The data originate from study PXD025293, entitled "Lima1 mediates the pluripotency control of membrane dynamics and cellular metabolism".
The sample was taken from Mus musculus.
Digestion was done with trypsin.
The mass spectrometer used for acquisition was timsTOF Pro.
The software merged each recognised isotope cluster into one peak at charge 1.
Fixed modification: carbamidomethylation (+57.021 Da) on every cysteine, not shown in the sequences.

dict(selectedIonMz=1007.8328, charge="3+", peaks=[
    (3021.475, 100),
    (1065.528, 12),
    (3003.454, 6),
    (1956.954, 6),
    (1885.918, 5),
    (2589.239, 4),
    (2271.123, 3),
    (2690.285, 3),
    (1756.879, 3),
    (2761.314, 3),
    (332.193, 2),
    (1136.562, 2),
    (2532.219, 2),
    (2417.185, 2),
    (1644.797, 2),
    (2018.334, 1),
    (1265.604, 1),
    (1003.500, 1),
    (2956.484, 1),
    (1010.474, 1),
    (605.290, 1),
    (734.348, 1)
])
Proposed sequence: FLATGDFGGNLHIWNLEAPEM(ox)PVYSVK
Match confidence: probable, 90%
Lower-ranked matches: none
Modifications: oxidation on M21
Error: +0.8 ppm
Share of listed intensity explained: 90%
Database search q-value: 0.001
Order not fixed by the main ion series: F1-L2, F7-L16, P19-K27
Interpreted peaks: 1065.528: y9, 1136.562: y10 +A, 1265.604: y11 +E, 2417.185: y21, 2532.219: y22 +D, 2589.239: y23 +G, 2690.285: y24 +T, 2761.314: y25 +A, 332.193: b3 +FLA, 605.290: b6 +TGD, 1756.879: b16, 1885.918: b17 +E, 1956.954: b18 +A, 734.348: b7-H2O, 3021.475: parent